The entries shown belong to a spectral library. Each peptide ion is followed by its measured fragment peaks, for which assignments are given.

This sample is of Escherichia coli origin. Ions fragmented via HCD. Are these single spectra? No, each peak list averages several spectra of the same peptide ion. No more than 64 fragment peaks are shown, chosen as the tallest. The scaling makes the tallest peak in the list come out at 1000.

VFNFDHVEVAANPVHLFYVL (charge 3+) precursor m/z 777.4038
> 110.0714:880 Imm-H
> 120.0808:487 Imm-F
> 132.1018:854 y1
> 136.0755:884 Imm-Y
> 169.1334:110
> 199.1801:75
> 219.1489:431 a2
> 223.1552:95 int(HL-CO)
> 231.1698:390 y2
> 235.1436:186 int(YV-CO)
> 247.1433:177 b2
> 251.1499:211 int(HL)
> 263.1392:113 int(YV)
> 272.1385:158
> 300.1329:291
> 334.1864:120 int(PVH)
> 361.1849:91 b3
> 378.2131:70
> 380.2072:118
> 398.2174:124 int(HLF)
> 404.2141:98
> 413.2170:73
> 447.2719:110 int(PVHL)
> 494.7292:91 b8 2+
> 528.2417:69
> 561.2814:115 int(HLFY)
> 594.3392:166 int(PVHLF)
> 632.3385:88
> 665.3370:750
> 672.3210:158 b12 2+
> 715.8462:126
> 720.8481:109 b13 2+
> 732.3429:93 a6
> 742.3101:70
> 757.4015:161 int(PVHLFY)
> 760.3389:232 b6
> 772.3843:128
> 802.4332:147
> 824.9133:124
> 830.4020:130 b15-NH3 2+
> 838.9114:1000 b15 2+
> 841.3807:93
> 845.9214:162
> 850.4467:77
> 856.4680:69
> 859.4080:231 b7
> 881.4573:117
> 886.9451:85 b16-NH3 2+
> 895.4545:806 b16 2+
> 954.9874:211
> 960.4724:114 b17-NH3 2+
> 968.9872:588 b17 2+
> 988.4447:316 b8
> 1030.5405:329
> 1036.5214:132
> 1050.5264:198 b18 2+
> 1059.4974:72
> 1087.5190:295 b9
> 1158.5564:197 b10
> 1229.5946:176 b11
> 1232.6298:69
> 1329.6655:104
> 1343.6364:299 b12
> 1539.7565:285 b14
How sure: firm

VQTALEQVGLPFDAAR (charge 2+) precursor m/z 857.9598
> 120.0809:179 Imm-F
> 129.0656:81
> 129.1022:468
> 130.0864:76
> 136.0757:253
> 143.1178:81
> 147.1128:103
> 157.1338:105 int(AL-CO)
> 158.0924:134 y1-NH3
> 169.0971:94
> 169.1335:114
> 173.0923:146 int(TA)
> 173.1285:102
> 175.1190:479 y1
> 185.1287:139 int(AL)
> 187.1081:80
> 187.1440:84
> 197.1285:178
> 201.1234:118
> 211.1075:179 b2-NH3
> 212.1029:113 int(QT-H2O)
> 213.0870:75
> 215.1028:77
> 215.1391:96 int(LE-CO)
> 217.1337:106
> 228.1342:539 b2
> 230.1135:133 int(QT)
> 240.0977:96
> 242.1494:117
> 243.1340:128 int(LE)
> 255.1455:120
> 268.1654:87 int(GLP)
> 280.1651:116
> 283.1404:84 int(QTA-H2O)
> 284.1234:101
> 286.1766:136 int(TAL)
> 298.1759:116
> 301.1514:80 int(QTA)
> 311.1353:75
> 311.1714:273 b3-H2O
> 317.1927:652 y3
> 329.1819:201 b3
> 339.1657:81
> 360.1557:230 int(PFD)
> 369.2133:80
> 371.1927:91 int(LEQ)
> 382.2094:204 b4-H2O
> 397.2081:197
> 400.2191:81 b4
> 431.1927:126 int(PFDA)
> 432.2188:89 y4
> 527.2190:141
> 659.3122:105 y6-NH3
> 676.3414:832 y6
> 744.3772:148
> 789.4272:156 y7
> 846.4465:1000 y8
> 945.5167:397 y9
> 1056.5448:154 y10-NH3
> 1073.5630:390
> 1202.6151:452 y11
> 1315.6998:254 y12
> 1386.7335:136 y13
> 1487.7821:218 y14
How sure: firm